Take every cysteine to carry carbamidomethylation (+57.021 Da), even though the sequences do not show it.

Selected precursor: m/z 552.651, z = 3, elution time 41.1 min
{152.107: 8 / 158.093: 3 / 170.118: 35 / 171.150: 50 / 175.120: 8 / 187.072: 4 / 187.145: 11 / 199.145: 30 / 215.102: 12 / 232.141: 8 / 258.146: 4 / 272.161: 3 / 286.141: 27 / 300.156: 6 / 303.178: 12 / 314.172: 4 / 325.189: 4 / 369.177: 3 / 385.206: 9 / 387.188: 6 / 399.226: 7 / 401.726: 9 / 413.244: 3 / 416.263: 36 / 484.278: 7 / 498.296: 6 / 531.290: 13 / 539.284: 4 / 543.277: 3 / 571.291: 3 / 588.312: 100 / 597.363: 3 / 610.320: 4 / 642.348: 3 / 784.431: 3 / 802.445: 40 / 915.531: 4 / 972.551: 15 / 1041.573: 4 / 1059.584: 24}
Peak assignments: 175.120 [y1+ +R], 232.141 [y2+ +G], 303.178 [y3+ +A], 416.263 [y4+ +L], 531.290 [y5+ +D], 588.312 [y6+ +G], 802.445 [y7+ +K(hib)], 401.726 [y7++], 915.531 [y8+ +L], 972.551 [y9+ +G], 1059.584 [y10+ +S], 199.145 [b2+ +VV], 413.244 [b4+ +VD], 484.278 [b5+ +A], 597.363 [b6+ +L], 158.093 [y1-NH3+], 571.291 [y6-NH3+], 784.431 [y7-H2O+], 1041.573 [y10-H2O+], 171.150 [a2+], 187.072 [internal DA], 215.102 [internal VD], 258.146 [internal LSG], 272.161 [internal K(hib)G], 286.141 [internal VDA], 300.156 [internal DAL], 314.172 [internal VVD], 387.188 [internal K(hib)GD], 399.226 [internal VDAL]
Peptide: VVVDALSGLK(hib)GDLAGR
Confidence: fairly confident, 90%
Modifications: hydroxyisobutyrylation on K10
Elemental formula: C72H126N20O24
Monoisotopic mass: 1654.9254 Da
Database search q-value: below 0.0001
Neutral mass: 1654.931 Da

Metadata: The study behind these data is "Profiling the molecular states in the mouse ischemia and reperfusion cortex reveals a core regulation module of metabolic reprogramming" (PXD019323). Species of origin: Mus musculus. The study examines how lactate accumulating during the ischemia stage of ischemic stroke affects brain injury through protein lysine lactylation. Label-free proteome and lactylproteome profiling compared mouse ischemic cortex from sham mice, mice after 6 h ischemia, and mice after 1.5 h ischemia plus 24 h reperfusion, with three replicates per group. Brain tissue lysed in 8 M urea, reduced, alkylated, trypsin digested; lactylpeptides enriched with pan anti-lactyllysine antibody beads; nanoLC (EASY-nLC 1000, 15 cm C18) on Q Exactive Plus, DDA top 12. The peptides come from proteins digested with trypsin. Setup: Q Exactive Plus, HCD.